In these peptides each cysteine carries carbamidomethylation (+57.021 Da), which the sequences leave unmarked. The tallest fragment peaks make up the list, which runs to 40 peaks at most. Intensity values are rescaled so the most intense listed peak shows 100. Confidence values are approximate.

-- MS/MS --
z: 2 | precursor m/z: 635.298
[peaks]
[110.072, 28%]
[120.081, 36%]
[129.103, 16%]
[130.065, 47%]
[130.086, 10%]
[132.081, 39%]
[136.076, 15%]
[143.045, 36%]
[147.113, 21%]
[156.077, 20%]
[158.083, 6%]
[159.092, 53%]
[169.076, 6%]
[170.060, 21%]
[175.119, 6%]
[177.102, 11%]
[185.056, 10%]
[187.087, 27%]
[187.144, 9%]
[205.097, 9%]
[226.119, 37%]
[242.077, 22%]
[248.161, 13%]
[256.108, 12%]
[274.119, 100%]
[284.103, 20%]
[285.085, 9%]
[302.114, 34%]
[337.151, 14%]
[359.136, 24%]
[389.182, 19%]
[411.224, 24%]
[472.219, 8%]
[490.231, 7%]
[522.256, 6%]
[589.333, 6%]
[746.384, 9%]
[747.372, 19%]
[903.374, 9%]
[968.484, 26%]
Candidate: DWGFQPQYTK (almost certain)
Modifications: none | Molecular formula: C60H80N14O17 | Intensity explained: 60% | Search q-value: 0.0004 | Neutral mass: 1268.581 Da | Residues the ladder does not order: D1-W2, F4-Q7
Marked peaks: 120.081 (imm. F); 129.103 (y1-H2O); 130.086 (y1-NH3); 136.076 (imm. Y); 147.113 (y1); 159.092 (imm. W); 177.102 (internal GF-CO); 205.097 (internal GF); 226.119 (internal QP); 248.161 (y2); 274.119 (a2); 284.103 (b2-H2O); 302.114 (b2); 359.136 (b3); 389.182 (internal PQY); 411.224 (y3); 490.231 (internal PQYT); 522.256 (y4-NH3); 746.384 (y6-H2O); 747.372 (y6-NH3); 968.484 (y8)

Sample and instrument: The study covers Spodoptera frugiperda and Trichoplusia ni. Experimental condition: strain: Sf21; material: cells; extract: tryptic peptides, high pH reversed-phase prefractionated; method: MaxQuant Andromeda peak list, HCD FTMS. The protease here was trypsin. Multiply charged fragments may be listed at their singly charged m/z, since the data were charge-deconvoluted.